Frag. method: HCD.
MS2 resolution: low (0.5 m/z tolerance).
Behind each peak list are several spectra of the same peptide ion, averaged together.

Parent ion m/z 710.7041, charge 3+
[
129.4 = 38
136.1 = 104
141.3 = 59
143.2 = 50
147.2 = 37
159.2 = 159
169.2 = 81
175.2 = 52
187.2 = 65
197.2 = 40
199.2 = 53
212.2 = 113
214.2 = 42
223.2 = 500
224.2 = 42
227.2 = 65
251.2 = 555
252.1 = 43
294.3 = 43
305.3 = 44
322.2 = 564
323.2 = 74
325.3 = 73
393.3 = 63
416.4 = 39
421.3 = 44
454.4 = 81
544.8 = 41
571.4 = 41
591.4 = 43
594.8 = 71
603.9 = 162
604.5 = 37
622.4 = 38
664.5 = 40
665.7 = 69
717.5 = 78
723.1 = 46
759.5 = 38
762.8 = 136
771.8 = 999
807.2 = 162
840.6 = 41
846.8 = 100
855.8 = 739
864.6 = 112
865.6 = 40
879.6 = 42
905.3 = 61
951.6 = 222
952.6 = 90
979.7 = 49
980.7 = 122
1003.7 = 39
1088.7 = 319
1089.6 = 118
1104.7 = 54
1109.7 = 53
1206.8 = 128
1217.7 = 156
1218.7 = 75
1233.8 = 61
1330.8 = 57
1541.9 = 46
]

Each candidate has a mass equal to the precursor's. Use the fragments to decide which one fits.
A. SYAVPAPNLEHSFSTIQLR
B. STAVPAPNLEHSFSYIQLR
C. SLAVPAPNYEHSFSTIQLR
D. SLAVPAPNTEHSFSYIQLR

The answer is A. Number of matched b and y ions: 19 for A, 3 for B, 8 for C and 3 for D.

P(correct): 0.99
Ions assigned:
136.1,immonium Y
175.2,y1
223.2,a2
251.2,b2
294.3,a3
322.2,b3
393.3,a4
416.4,y3
421.3,b4
544.8,y9^2+
571.4,b6-H2O
603.9,y16^3+
717.5,y6
723.1,y12^2+
762.8,y13-H2O^2+
771.8,y13^2+
807.2,y14^2+
846.8,y15-H2O^2+
855.8,y15^2+
864.6,y7
865.6,y7 iso1
905.3,y16^2+
951.6,y8
952.6,y8 iso1
1088.7,y9
1089.6,y9 iso1
1217.7,y10
1218.7,y10 iso1
1330.8,y11
1541.9,y13